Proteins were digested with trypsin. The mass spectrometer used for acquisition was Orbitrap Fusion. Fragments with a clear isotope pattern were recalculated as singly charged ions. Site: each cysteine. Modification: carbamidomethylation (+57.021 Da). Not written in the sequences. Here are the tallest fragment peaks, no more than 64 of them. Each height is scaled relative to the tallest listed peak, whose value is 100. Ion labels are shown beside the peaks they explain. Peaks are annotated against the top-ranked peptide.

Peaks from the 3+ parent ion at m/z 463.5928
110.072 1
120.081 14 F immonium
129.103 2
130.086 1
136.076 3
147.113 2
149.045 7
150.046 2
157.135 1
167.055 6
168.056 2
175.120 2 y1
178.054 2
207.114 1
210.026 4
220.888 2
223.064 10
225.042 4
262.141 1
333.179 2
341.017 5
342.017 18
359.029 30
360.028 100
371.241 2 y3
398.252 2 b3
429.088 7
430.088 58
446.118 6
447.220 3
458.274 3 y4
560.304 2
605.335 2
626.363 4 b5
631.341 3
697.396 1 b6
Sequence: RLQLDASFSPVR, 90%
Mods: none
Formula: C61H101N19O18
Calculated mass: 1387.7572 Da
Mass error: -0.5 ppm
Share of listed intensity explained: 9%
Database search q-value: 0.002
Precursor neutral mass: 1387.757 Da
Peptide ends: one end was not made by the enzyme
Stretches of unproven order: R1-Q3, L4-D5, S7-F8, P10-V11